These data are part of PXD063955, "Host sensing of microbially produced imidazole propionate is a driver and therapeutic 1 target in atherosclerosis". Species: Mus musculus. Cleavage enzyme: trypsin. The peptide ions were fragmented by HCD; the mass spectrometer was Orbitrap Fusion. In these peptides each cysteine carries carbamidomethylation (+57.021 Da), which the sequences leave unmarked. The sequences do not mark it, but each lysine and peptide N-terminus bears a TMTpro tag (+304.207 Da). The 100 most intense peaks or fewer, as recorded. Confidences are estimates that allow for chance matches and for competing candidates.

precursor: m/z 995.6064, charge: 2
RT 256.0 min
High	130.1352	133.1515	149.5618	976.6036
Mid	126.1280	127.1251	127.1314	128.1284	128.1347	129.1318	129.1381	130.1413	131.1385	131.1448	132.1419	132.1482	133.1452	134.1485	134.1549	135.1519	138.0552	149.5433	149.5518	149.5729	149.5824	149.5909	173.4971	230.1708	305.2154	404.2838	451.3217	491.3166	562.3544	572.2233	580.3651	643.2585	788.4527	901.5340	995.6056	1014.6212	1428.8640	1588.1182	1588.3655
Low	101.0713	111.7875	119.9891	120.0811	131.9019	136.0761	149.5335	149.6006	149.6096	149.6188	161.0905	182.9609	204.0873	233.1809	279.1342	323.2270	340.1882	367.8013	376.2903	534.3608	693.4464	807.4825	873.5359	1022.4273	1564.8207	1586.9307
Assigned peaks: y1 = 451.32, y2 = 580.37, y3 = 693.45, y6 = 976.60, y10 = 1428.86, y12 = 1586.93, b1 = 404.28, b2 = 491.32, b3 = 562.35, b5 = 788.45, b6 = 901.53, b7 = 1014.62, a1 = 376.29, a3 = 534.36, a6 = 873.54, prec^2 = 995.61, internal PEL = 340.19, tag ion = 305.22, reporter = 126.13, reporter = 127.13, reporter = 127.13, reporter = 128.13, reporter = 128.13, reporter = 129.13, reporter = 129.14, reporter = 130.14, reporter = 130.14, reporter = 131.14, reporter = 131.14, reporter = 132.14, reporter = 132.15, reporter = 133.15, reporter = 133.15, reporter = 134.15, reporter = 134.15, reporter = 135.15
Sequence: VSAPELIPSVLEK
Probability correct: 99%
Formula: C79[13C]14H158N16[15N]4O26
Precursor error: -1.2 ppm
Bond coverage: 9 of 12
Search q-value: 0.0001
Residues whose order the peaks leave open: P4-E5, P8-V10